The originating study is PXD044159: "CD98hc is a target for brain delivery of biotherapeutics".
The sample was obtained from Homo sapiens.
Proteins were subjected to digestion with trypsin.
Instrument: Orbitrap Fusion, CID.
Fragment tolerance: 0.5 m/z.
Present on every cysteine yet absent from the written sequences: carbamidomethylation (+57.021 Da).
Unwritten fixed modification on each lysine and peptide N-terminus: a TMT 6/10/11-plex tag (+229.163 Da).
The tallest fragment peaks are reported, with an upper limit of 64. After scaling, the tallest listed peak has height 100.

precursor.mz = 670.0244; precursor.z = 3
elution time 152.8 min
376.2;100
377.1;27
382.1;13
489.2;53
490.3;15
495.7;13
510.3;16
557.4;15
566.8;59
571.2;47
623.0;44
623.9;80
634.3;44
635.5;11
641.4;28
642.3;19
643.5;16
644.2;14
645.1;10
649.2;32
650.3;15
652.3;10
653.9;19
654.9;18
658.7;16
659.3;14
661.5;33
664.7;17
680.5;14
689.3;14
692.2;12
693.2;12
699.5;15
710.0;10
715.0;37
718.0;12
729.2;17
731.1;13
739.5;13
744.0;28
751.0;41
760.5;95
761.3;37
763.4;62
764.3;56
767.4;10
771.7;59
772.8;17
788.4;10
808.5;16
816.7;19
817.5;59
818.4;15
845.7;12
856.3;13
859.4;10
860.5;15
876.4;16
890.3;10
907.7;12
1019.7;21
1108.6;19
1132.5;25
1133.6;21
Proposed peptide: NSFNPDDIINCLK - 0.99
Modifications: only the fixed ones; Chemical formula: C82[13C]8H144N20[15N]2O27S; Error: +0.6 ppm; Bonds covered: 7 of 12; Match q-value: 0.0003; From protein: Transforming growth factor-beta receptor-associated protein 1 (TGFBRAP1, Q8WUH2); Observed mass: 2007.051 Da
Fragment assignments: y1 at 376.2 | b11++ at 760.5 | y4 at 763.4 | b8++ at 566.8 | y2 at 489.2 | b9++ at 623.0 | y3 at 649.2 | y1 13C at 377.1 | b8 at 1132.5 | b8 13C at 1133.6 | y9++ at 658.7 | y5 at 876.4 | b7++ at 510.3 | y3 13C at 650.3 | y2 13C at 490.3 | b10++ at 680.5 | y6++ at 495.7 | b4 at 692.2 | y5-NH3 at 859.4